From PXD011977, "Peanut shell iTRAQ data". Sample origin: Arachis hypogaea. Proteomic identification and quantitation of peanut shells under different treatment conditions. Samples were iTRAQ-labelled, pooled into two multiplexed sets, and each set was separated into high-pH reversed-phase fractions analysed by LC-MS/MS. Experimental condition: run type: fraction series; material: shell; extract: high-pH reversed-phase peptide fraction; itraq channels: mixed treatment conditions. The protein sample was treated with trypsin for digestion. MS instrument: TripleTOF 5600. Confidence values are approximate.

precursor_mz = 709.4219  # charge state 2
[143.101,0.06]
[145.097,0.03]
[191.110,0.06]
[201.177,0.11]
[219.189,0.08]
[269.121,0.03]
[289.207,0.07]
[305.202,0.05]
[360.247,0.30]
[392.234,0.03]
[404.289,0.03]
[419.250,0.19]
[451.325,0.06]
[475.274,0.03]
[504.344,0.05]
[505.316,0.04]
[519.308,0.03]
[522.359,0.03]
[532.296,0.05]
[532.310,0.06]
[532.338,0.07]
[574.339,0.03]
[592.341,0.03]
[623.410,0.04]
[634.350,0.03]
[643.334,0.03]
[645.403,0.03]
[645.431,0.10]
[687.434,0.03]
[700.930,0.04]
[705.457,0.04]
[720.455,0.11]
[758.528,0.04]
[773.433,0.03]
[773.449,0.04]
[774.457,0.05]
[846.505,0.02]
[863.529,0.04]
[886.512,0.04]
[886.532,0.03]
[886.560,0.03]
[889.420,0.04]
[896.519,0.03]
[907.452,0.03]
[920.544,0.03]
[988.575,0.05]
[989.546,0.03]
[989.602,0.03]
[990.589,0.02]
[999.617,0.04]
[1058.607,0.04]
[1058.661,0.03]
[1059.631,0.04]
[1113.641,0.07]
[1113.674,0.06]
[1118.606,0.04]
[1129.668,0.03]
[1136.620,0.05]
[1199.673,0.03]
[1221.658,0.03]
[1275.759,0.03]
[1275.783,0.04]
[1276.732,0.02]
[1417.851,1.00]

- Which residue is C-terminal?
  That is lysine (K).

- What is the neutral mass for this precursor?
  1416.829 Da, from (m/z − 1.00728) × 2.

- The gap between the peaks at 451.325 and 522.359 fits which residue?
  A difference of 71.034 is observed; it matches alanine (A), residue mass 71.037.

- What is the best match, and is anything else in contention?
  [+304.2054]-NLINHAK[+304.2054], probability 99%

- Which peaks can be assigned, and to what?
  419.250 b1 | 645.431 b3 | 532.338 b2 | 451.325 y1 | 504.344 a2 | 505.316 y2-NH3 | 999.617 y6 | 773.449 y4 | 700.930 p-NH3++ | 896.519 b5 | 475.274 b6-H2O++ | 886.532 y5 | 522.359 y2

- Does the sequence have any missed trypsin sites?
  Missed sites: 0.

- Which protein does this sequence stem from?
  glucan endo-1,3-beta-D-glucosidase (Ahy_A03g016188, A0A445E2P7), residues 285 to 291 (shared; other genes: 1).

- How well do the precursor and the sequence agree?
  Since the calculated m/z is 709.4404, the error works out to -26.1 ppm.